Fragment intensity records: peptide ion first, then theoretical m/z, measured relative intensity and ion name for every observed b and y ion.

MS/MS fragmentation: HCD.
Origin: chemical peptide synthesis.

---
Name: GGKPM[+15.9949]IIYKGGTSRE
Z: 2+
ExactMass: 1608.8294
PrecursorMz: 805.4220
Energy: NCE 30
mz_array: [243.15, 340.20, 487.23, 549.26, 600.32, 606.28, 635.83, 684.35, 713.40, 731.90, 734.38, 748.40, 876.46, 897.44, 1004.56, 1010.53, 1123.61, 1270.65, 1367.70]
intensity_array: [8, 5, 3, 3, 7, 26, 3, 100, 8, 7, 17, 8, 2, 33, 3, 24, 14, 3, 23]
ion: ["b3", "b4", "b5", "y5", "b6", "y6", "y11++", "y12++", "b7", "b14++", "y7", "y13++", "b8", "y8", "b9", "y9", "y10", "y11", "y12"]

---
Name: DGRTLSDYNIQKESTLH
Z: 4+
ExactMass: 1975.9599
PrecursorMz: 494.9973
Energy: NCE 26
mz_array: [156.08, 215.61, 269.16, 272.15, 315.66, 319.18, 329.16, 357.69, 370.21, 373.18, 411.55, 421.72, 430.20, 449.89, 454.71, 457.24, 478.26, 478.90, 511.73, 535.29, 543.29, 550.28, 568.27, 586.28, 602.31, 616.82, 621.32, 630.32, 674.33, 714.38, 717.85, 745.35, 842.44, 908.41, 955.52, 1022.45, 1069.56, 1135.54]
intensity_array: [84, 5, 7, 4, 13, 2, 7, 9, 4, 12, 9, 15, 31, 4, 2, 16, 35, 6, 4, 73, 51, 4, 5, 24, 4, 78, 15, 17, 69, 21, 100, 52, 12, 8, 5, 7, 2, 2]
ion: ["y1", "b4++", "y2", "b5++", "b6++", "y8+++", "b3", "y6++", "y3", "b7++", "y10+++", "y7++", "b4", "y11+++", "b8++", "y4", "y8++", "y12+++", "b9++", "y9++", "b5", "y14+++", "b10++", "y5", "y15+++", "y10++", "y16+++", "b6", "y11++", "y6", "y12++", "b7", "y7", "b8", "y8", "b9", "y9", "b10"]

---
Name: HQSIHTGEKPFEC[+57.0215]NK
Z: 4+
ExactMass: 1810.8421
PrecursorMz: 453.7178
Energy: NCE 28
mz_array: [131.08, 147.11, 266.12, 302.15, 352.68, 353.16, 372.52, 397.68, 421.19, 421.55, 445.71, 449.54, 461.73, 464.56, 466.24, 487.24, 509.76, 516.25, 517.91, 526.25, 550.23, 554.76, 555.92, 558.28, 558.93, 603.30, 605.28, 631.82, 673.81, 696.34, 697.30, 794.35, 890.41]
intensity_array: [8, 35, 27, 62, 15, 12, 12, 38, 15, 8, 27, 38, 8, 4, 50, 4, 15, 15, 12, 8, 42, 46, 23, 8, 12, 15, 100, 8, 8, 8, 31, 58, 4]
ion: ["y2++", "y1", "b2", "b5++", "b6++", "b3", "b10+++", "y6++", "y3", "b11+++", "b8++", "y11+++", "y7++", "b12+++", "b4", "y12+++", "b9++", "y13+++", "b13+++", "y8++", "y4", "y9++", "b14+++", "b10++", "y14+++", "b5", "y10++", "b11++", "y11++", "b12++", "y5", "y6", "b8"]

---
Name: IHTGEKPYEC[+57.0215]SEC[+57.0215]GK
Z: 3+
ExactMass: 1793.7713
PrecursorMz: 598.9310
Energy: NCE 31
mz_array: [147.11, 204.13, 251.15, 352.20, 364.16, 493.21, 565.22, 580.24, 629.27, 716.31, 722.30, 740.27, 772.82, 841.35, 1032.38, 1129.43]
intensity_array: [16, 18, 74, 8, 21, 5, 20, 13, 23, 5, 25, 21, 100, 6, 12, 58]
ion: ["y1", "y2", "b2", "b3", "y3", "y4", "y9++", "y5", "y10++", "b12++", "y12++", "y6", "y13++", "y14++", "y8", "y9"]

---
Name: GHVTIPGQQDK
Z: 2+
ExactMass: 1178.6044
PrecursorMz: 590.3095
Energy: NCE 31
mz_array: [147.11, 195.09, 262.14, 294.16, 390.20, 395.20, 508.29, 561.80, 575.28, 672.33, 785.42, 886.46, 985.53]
intensity_array: [20, 81, 4, 34, 3, 16, 10, 6, 4, 100, 10, 30, 21]
ion: ["y1", "b2", "y2", "b3", "y3", "b4", "b5", "y10++", "y5", "y6", "y7", "y8", "y9"]

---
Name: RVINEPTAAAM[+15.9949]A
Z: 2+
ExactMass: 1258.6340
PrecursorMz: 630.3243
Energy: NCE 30
mz_array: [237.09, 308.13, 369.26, 379.16, 405.73, 441.25, 450.20, 476.76, 483.30, 512.28, 585.80, 612.35, 648.30, 709.40, 810.45, 881.48, 952.52, 1023.56]
intensity_array: [100, 41, 2, 11, 5, 34, 5, 83, 6, 44, 10, 37, 13, 2, 16, 47, 70, 96]
ion: ["y2", "y3", "b3", "y4", "b7++", "b8++", "y5", "b9++", "b4", "b10++", "b11++", "b5", "y7", "b6", "b7", "b8", "b9", "b10"]